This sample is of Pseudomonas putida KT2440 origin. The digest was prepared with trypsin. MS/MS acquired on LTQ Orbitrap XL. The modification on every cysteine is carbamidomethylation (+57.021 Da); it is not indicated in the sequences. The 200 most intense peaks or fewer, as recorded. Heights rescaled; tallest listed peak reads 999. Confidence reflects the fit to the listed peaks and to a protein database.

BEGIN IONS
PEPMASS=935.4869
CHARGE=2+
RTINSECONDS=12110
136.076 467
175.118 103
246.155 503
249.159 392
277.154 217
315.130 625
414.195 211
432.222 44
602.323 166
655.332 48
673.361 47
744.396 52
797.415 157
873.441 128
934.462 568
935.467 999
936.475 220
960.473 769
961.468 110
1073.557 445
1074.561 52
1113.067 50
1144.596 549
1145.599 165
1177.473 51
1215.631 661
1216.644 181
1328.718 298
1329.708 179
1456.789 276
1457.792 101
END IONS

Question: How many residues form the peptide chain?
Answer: Residues: 19.

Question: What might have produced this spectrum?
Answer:
#1 DAQVQLAALSEAAGLADAR [near certain]

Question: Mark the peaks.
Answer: 175.118 (y1), 246.155 (y2), 432.222 (y4), 602.323 (y6), 673.361 (y7), 744.396 (y8), 873.441 (y9), 960.473 (y10), 1073.557 (y11), 1144.596 (y12), 1215.631 (y13), 1328.718 (y14), 1456.789 (y15), 315.130 (b3), 414.195 (b4), 655.332 (b6), 797.415 (b8), 1074.561 (y11 13C), 1145.599 (y12 13C), 1216.644 (y13 13C), 1457.792 (y15 13C)

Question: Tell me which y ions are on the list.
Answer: y1, y2, y4, y6, y7, y8, y9, y10, y11, y12, y13, y14 and y15.

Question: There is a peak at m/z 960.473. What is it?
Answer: m/z: 960.473 | Ion: y10 | Description: the last 10 residues (SEAAGLADAR), charge 1+